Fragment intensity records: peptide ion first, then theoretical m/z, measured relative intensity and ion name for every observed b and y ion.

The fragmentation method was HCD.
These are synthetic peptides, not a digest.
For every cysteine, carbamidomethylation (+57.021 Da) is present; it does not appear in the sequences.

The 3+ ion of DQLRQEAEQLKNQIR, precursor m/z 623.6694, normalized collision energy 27
#1 175.119=33 = y1
#2 244.093=17 = b2
#3 329.703=17 = y5²⁺
#4 386.245=17 = y6²⁺
#5 450.275=33 = y7²⁺
#6 485.733=33 = b8²⁺
#7 530.305=100 = y4
#8 549.762=33 = b9²⁺
#9 606.304=17 = b10²⁺
#10 658.399=100 = y5
#11 770.379=33 = b6
#12 771.484=50 = y6
#13 841.416=33 = b7
#14 899.542=17 = y7
#15 970.459=50 = b8
#16 1098.517=33 = b9
#17 1211.601=17 = b10

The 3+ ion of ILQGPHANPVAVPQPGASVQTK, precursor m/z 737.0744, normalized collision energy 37
#1 147.113=6 = y1
#2 227.175=6 = b2
#3 248.160=6 = y2
#4 355.234=1 = b3
#5 376.219=9 = y3
#6 394.219=16 = y8²⁺
#7 416.227=8 = b8²⁺
#8 458.248=1 = y9²⁺
#9 464.754=13 = b9²⁺
#10 475.287=5 = y4
#11 506.775=3 = y10²⁺
#12 514.288=2 = b10²⁺
#13 562.320=8 = y5
#14 633.357=4 = y6
#15 646.367=6 = b6
#16 690.378=11 = y7
#17 717.404=11 = b7
#18 787.431=100 = y8
#19 831.447=51 = b8
#20 899.484=2 = y18²⁺
#21 915.489=2 = y9
#22 928.500=3 = b9
#23 1012.542=28 = y10
#24 1027.568=9 = b10
#25 1098.605=24 = b11
#26 1197.674=11 = b12

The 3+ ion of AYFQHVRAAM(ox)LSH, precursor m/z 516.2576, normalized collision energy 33
#1 156.077=100 = y1
#2 235.108=35 = b2
#3 243.109=31 = y2
#4 356.193=8 = y3
#5 382.176=4 = b3
#6 401.205=7 = y7²⁺
#7 450.740=9 = y8²⁺
#8 519.269=37 = y9²⁺
#9 522.772=7 = b9²⁺
#10 583.298=23 = y10²⁺
#11 596.290=13 = b10²⁺
#12 652.832=5 = b11²⁺
#13 656.833=59 = y11²⁺
#14 696.348=20 = b12²⁺
#15 738.364=9 = y12²⁺
#16 973.500=3 = b8